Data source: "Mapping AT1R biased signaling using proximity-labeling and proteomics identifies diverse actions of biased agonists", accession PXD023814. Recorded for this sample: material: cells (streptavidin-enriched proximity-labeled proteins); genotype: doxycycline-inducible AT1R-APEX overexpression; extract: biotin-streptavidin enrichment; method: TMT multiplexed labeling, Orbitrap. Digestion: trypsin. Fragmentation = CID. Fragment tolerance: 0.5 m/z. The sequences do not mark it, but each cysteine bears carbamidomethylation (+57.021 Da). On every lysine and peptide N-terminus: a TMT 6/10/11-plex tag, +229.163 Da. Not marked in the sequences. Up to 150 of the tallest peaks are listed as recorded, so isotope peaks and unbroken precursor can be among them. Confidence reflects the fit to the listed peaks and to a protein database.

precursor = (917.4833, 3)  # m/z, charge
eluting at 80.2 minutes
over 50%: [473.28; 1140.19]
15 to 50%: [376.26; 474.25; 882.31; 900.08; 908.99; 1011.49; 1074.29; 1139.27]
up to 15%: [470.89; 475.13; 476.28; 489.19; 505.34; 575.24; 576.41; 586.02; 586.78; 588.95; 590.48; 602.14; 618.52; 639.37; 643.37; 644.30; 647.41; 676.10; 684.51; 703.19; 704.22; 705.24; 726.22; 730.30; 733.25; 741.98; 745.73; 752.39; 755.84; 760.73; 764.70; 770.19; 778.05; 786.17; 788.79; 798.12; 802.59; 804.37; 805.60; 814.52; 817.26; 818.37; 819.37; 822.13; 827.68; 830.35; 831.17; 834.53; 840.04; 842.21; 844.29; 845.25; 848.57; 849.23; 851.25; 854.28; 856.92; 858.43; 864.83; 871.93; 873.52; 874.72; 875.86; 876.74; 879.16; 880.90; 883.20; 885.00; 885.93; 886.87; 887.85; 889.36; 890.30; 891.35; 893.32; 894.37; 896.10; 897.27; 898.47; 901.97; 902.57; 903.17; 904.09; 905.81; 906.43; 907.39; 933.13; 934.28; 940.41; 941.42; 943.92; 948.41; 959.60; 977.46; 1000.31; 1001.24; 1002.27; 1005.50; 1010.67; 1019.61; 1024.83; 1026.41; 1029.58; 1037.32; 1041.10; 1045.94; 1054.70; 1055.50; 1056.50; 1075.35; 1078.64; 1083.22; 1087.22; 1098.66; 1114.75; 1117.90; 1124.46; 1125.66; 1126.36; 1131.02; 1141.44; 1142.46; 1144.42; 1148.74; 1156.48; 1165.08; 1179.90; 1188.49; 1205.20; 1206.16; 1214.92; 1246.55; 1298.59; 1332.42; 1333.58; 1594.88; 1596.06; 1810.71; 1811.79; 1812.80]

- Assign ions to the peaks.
  376.26: y1
473.28: y2
643.37: y4
730.30: y5
940.41: y7
470.89: y7++
1055.50: y8
476.28: b2
575.24: b3
848.57: b13++
1810.71: b14
905.81: b14++
1139.27: b19++
1131.02: b19-H2O++ or b19-NH3++
474.25: y2 iso1
1056.50: y8 iso1

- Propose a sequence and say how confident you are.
  FVVQDDPNTSDFTDPLSGIPK
Assignment confidence: firm, 99%

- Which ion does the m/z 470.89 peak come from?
  The ion y7++ gives the peak at m/z 470.89; it corresponds to the last 7 residues (PLSGIPK), charge 2+.

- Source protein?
  Semaphorin-6D (SEMA6D, Q8NFY4), residues 624 to 644.